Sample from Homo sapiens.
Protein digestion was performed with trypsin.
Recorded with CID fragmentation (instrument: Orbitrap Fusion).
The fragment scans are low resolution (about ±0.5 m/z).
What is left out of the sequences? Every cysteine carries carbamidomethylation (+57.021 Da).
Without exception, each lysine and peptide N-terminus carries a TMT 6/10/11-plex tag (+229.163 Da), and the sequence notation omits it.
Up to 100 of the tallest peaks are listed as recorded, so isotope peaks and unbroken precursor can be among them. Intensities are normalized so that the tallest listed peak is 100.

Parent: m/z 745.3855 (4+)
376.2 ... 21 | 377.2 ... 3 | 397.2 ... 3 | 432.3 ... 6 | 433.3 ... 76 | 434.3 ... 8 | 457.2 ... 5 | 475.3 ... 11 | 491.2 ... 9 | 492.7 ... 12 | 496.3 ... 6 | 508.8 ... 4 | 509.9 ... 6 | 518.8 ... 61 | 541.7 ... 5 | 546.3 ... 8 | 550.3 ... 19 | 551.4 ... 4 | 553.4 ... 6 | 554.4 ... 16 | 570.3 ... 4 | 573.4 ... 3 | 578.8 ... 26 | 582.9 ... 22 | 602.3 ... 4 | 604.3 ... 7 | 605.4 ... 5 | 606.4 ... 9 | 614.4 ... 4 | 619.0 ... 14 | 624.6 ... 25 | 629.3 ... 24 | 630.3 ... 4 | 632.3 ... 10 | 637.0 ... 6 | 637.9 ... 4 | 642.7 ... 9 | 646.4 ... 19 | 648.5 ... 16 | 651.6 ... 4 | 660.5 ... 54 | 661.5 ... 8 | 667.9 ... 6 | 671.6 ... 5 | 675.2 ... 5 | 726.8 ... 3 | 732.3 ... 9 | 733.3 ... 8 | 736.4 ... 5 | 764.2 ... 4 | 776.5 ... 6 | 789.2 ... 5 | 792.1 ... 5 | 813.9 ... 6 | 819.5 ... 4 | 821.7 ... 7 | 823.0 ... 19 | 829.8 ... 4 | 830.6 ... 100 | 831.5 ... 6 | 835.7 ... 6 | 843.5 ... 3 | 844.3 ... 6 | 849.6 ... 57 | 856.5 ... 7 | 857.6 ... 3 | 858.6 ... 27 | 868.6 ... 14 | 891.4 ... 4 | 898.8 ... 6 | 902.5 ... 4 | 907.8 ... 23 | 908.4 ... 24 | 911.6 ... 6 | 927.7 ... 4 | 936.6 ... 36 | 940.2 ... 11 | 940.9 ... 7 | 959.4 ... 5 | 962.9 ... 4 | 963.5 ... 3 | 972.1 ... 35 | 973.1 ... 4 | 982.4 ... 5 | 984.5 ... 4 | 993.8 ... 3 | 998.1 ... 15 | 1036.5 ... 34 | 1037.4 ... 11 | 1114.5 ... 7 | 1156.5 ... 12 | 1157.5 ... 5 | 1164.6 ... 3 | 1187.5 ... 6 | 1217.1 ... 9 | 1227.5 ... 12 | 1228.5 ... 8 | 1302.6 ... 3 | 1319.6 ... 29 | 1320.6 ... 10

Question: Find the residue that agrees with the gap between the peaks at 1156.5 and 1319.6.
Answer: The residue mass of tyrosine (Y) is 163.1, which matches the gap of 163.1.

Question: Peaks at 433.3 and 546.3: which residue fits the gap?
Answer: The two peaks differ by 113.0; this matches leucine or isoleucine (L/I), residue mass 113.1.

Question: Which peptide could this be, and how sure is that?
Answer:
1) NIGDINQDGYPDIAVGAPYDDLGK, 99%

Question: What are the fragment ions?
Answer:
y14++ 830.6
y2 433.3
y7++ 518.8
b14-H2O++ 849.6
b10++ 660.5
b16++ 936.6
b17++ 972.1
y7 1036.5
b10 1319.6
b14++ 858.6
b9++ 578.8
b4 629.3
b15++ 908.4
y9++ 582.9
y1 376.2
b13++ 823.0
y8++ 554.4
y17++ 998.1
b9 1156.5
y7 isotope 1037.4
b10 isotope 1320.6
y10++ 632.3
b21++ 1217.1
y2 isotope 434.3
y3 546.3
b6 856.5
y5 776.5
b3-H2O 496.3
b9 isotope 1157.5
b2 457.2
b7 984.5
b4 isotope 630.3
b6 isotope 857.6
y9 1164.6
y1 isotope 377.2

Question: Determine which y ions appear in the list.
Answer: y1, y2, y3, y5, y7, y8, y9, y10, y14 and y17.

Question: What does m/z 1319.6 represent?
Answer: The peak at m/z 1319.6 is the ion b10, which here means the first 10 residues (NIGDINQDGY), charge 1+.

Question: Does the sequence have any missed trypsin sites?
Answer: No site was missed.